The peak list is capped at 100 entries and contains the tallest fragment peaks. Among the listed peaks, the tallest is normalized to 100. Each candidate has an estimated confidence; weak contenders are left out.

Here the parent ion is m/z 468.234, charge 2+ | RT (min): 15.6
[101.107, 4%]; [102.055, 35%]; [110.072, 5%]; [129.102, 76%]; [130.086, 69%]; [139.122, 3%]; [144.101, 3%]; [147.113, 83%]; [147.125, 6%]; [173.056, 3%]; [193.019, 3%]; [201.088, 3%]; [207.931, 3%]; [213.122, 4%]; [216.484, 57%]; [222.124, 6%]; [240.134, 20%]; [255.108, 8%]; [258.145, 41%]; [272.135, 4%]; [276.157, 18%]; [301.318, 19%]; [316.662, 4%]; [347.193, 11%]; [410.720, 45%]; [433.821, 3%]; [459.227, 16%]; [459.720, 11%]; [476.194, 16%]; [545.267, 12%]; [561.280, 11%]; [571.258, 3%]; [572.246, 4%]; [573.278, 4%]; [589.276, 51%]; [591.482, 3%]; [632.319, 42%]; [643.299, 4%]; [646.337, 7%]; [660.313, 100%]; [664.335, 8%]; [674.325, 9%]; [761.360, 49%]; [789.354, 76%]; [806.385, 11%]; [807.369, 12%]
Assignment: DRCTLAEK [secure]
Modifications: none
Theoretical neutral mass: 934.4542 Da
Share of listed intensity explained: 80%
Cleavages seen: 6 of 7
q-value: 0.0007
Order not fixed by the main ion series: C3-T4
Interpreted peaks: [(101.107, "immonium K"), (102.055, "immonium E"), (129.102, "y1-H2O"), (130.086, "y1-NH3"), (147.113, "y1"), (201.088, "internal-AE"), (255.108, "b2-NH3"), (258.145, "y2-H2O"), (272.135, "b2"), (276.157, "y2"), (347.193, "y3"), (410.720, "y7^2+"), (459.227, "p-H2O^2+"), (459.720, "p-NH3^2+"), (476.194, "b4"), (561.280, "a5"), (571.258, "b5-H2O"), (572.246, "b5-NH3"), (589.276, "b5"), (632.319, "a6"), (660.313, "b6"), (664.335, "y6"), (761.360, "a7"), (789.354, "b7")]

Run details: In terms of species, the sample is from Mus musculus. The digesting enzyme was trypsin. Acquisition details: instrument Q Exactive HF, fragmentation HCD.